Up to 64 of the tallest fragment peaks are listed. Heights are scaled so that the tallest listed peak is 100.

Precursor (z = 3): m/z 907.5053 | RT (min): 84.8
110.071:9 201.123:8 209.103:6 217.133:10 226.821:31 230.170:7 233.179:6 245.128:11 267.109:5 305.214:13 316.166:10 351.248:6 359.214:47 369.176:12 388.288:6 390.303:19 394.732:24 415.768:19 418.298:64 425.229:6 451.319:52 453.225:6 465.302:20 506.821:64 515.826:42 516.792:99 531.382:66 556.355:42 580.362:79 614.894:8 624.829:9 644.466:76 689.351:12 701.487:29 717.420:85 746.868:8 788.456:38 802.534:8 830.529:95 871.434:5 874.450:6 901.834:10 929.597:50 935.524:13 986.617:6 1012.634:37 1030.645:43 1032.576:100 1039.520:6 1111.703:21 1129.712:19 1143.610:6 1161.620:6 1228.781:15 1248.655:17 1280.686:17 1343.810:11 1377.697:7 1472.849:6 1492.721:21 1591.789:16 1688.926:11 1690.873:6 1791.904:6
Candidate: [TMTpro]-ILIGEVTVVDESEPFAHEK[TMTpro]
Assignment confidence: 99%
Runners-up: nothing close
Modified residues: a TMTpro tag on the N-terminus and a TMTpro tag on K19
Calculated monoisotopic mass: 2719.4929 Da
Precursor neutral mass: 2719.494 Da
Peak assignments: 110.071 immonium H, 201.123 internal VT, 209.103 internal AH, 217.133 internal PF-CO, 245.128 internal PF, 267.109 internal HE, 305.214 cleaved tag, 316.166 internal PFA, 359.214 y3++, 390.303 a1+, 394.732 y4++, 418.298 b1+, 451.319 y1+, 453.225 internal PFAH, 516.792 y6++, 531.382 b2+, 580.362 y2+, 624.829 y8++, 644.466 b3+, 689.351 y9++, 701.487 b4+, 717.420 y3+, 746.868 y10++, 788.456 y4+, 802.534 a5+, 830.529 b5+, 901.834 precursor-NH3+++, 929.597 b6+, 935.524 y5+, 1012.634 b7-H2O+, 1030.645 b7+, 1032.576 y6+, 1111.703 b8-H2O+, 1129.712 b8+, 1143.610 y7-H2O+, 1161.620 y7+, 1228.781 b9+, 1248.655 y8+, 1343.810 b10+, 1377.697 y9+, 1472.849 b11+, 1492.721 y10+, 1591.789 y11+, 1688.926 b13+, 1791.904 y13+

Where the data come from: Proteolysis: trypsin. Recorded on Orbitrap Fusion Lumos.